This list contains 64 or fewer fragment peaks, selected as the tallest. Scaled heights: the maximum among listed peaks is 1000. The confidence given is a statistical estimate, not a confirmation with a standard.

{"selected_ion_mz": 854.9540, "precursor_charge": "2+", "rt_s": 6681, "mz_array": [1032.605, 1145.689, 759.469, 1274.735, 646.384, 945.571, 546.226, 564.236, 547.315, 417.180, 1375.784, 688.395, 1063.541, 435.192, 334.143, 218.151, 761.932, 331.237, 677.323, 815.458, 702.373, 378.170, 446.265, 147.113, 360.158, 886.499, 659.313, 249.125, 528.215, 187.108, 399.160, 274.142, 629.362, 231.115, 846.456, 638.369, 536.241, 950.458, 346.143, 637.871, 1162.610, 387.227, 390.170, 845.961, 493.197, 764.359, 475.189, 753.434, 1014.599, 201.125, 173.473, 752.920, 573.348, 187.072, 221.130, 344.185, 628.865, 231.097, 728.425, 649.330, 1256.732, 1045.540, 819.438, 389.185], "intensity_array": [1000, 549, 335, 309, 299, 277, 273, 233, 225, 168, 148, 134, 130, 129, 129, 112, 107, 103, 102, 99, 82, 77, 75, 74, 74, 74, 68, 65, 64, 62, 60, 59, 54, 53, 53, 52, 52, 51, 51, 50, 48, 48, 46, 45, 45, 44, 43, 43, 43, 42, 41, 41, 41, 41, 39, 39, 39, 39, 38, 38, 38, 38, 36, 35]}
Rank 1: ADFTEISK[Carboxymethyl]IVTDLAK
Match probability: 0.75
Also possible: anything else (0.25)
Neutral mass: 1707.893 Da
Annotation:
y1	147.113
y2	218.151
y3	331.237
y4	446.265
y5	547.315
y6	646.384
y7	759.469
y8	945.571
y9	1032.605
y10	1145.689
y10^2+	573.348
y11	1274.735
y11^2+	637.871
y12	1375.784
y12^2+	688.395
y13^2+	761.932
y14^2+	819.438
b2	187.072
b3	334.143
b4	435.192
b5	564.236
b6	677.323
b7	764.359
b8	950.458
b9	1063.541
b10	1162.610
y2-NH3	201.125
y6-NH3	629.362
y9-H2O	1014.599
y11-H2O	1256.732
y11-H2O^2+	628.865
y13-H2O^2+	752.920
b4-H2O	417.180
b5-H2O	546.226
b6-H2O	659.313
b9-H2O	1045.540
a5	536.241
a6	649.330
prec-H2O^2+	845.961
prec-NH3^2+	846.456
int FT-CO	221.130
int FT-H2O	231.115
int FT	249.125
int SK[Carboxymethyl]	274.142
int TEI	344.185
int FTE-H2O	360.158
int FTE	378.170
int ISK[Carboxymethyl]	387.227
int DFTE	493.197
y11^2+ isotope	638.369

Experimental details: Material from Sus scrofa was analysed. Sample conditions: material: small intestinal submucosa; treatment: decellularized (commercial). Digested with trypsin. The instrument used was Orbitrap Fusion.